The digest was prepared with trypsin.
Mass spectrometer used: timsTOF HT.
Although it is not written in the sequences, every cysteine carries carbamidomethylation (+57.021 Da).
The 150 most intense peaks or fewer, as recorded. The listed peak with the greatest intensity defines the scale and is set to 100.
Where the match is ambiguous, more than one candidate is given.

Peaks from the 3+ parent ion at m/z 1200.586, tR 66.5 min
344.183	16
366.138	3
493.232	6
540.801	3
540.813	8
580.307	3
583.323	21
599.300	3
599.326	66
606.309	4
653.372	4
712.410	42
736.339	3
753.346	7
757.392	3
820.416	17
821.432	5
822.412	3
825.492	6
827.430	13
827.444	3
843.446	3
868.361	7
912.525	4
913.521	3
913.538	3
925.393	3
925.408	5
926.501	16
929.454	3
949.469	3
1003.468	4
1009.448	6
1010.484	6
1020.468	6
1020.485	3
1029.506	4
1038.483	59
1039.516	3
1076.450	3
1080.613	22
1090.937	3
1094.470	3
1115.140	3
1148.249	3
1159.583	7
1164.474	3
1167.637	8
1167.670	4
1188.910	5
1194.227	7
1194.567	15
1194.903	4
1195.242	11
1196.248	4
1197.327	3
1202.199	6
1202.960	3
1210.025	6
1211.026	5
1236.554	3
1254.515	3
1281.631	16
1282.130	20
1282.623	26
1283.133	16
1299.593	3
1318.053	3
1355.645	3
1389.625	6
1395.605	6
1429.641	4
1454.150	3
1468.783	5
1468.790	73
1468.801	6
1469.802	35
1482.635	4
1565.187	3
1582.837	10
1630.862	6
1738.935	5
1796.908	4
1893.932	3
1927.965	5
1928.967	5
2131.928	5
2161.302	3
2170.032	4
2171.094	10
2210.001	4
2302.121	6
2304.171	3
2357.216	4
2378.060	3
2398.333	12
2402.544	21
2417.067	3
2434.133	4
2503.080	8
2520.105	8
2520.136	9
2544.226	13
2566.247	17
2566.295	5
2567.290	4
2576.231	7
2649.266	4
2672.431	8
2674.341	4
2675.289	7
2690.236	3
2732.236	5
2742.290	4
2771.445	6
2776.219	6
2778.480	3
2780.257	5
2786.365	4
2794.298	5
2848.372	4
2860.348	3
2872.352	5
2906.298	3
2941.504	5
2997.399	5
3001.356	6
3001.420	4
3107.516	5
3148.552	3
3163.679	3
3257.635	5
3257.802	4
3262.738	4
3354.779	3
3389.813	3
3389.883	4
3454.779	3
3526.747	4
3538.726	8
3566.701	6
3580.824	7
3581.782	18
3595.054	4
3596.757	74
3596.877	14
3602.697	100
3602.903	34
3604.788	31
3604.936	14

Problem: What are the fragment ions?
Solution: 493.232 (b4), 540.813 (y10^2+), 599.326 (y5), 606.309 (b5), 712.410 (y6), 753.346 (b6), 825.492 (y7), 868.361 (b7), 912.525 (y8), 913.521 (y8 13C), 925.408 (b8), 1010.484 (a9), 1020.468 (b9-H2O), 1020.485 (y19-H2O^2+), 1029.506 (y19^2+), 1038.483 (b9), 1080.613 (y10), 1167.637 (y11), 1281.631 (y23^2+), 1282.130 (y23^2+ 13C), 1282.623 (y23^2+ 13C2), 1283.133 (y23^2+ 13C3), 1429.641 (b12), 1468.790 (y14), 1469.802 (y14 13C), 1582.837 (y15), 2131.928 (b18), 2171.094 (y20), 2302.121 (y21), 2503.080 (b22-NH3), 2520.105 (b22), 2544.226 (y23-H2O), 2675.289 (y24), 3001.420 (b27), 3107.516 (y28)

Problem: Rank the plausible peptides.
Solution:
1) SEYILM(+15.99)DGIPYMLEMNTNPGFSPASILPQQAR (prob. 99%)

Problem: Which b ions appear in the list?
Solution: b4, b5, b6, b7, b8, b9, b12, b18, b22 and b27.

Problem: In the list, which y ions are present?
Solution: y5, y6, y7, y8, y10, y11, y14, y15, y19, y20, y21, y23, y24 and y28.

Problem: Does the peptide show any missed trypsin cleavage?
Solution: No missed sites.

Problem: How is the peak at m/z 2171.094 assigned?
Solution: m/z 2171.094 corresponds to y20, i.e. the last 20 residues (LEMNTNPGFSPASILPQQAR), charge 1+.